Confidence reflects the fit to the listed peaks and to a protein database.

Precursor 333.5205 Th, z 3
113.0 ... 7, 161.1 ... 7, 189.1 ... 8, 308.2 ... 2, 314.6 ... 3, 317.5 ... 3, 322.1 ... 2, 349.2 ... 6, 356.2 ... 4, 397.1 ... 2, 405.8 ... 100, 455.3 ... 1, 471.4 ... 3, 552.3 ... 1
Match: GMINKVSHL
Reliability: almost certain, 99%
Competing matches: none
Modifications: none; Monoisotopic mass: 997.5379 Da; Precursor error: +1.8 ppm; Bond coverage: 5 of 8; Species: Bacillus subtilis; Specificity: one end was not made by the enzyme
Annotated peaks:
113.0 ... 7 unassigned, 161.1 ... 7 a2, 189.1 ... 8 b2, 308.2 ... 2 unassigned, 314.6 ... 3 y8³⁺, 317.5 ... 3 unassigned, 322.1 ... 2 unassigned, 349.2 ... 6 y6²⁺, 356.2 ... 4 y3, 397.1 ... 2 unassigned, 405.8 ... 100 y7²⁺, 455.3 ... 1 y4, 471.4 ... 3 y8²⁺, 552.3 ... 1 unassigned

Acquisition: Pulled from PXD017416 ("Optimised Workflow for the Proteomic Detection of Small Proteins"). Sample organism: Bacillus subtilis subsp. subtilis str. 168. Experimental condition: strain: 168 trp+; material: cells (intracellular proteins); extract: Arg-C digest; method: LTQ Orbitrap Elite, CID. Acquired with CID fragmentation. Fragments were measured at unit resolution, so match them within 0.5 m/z.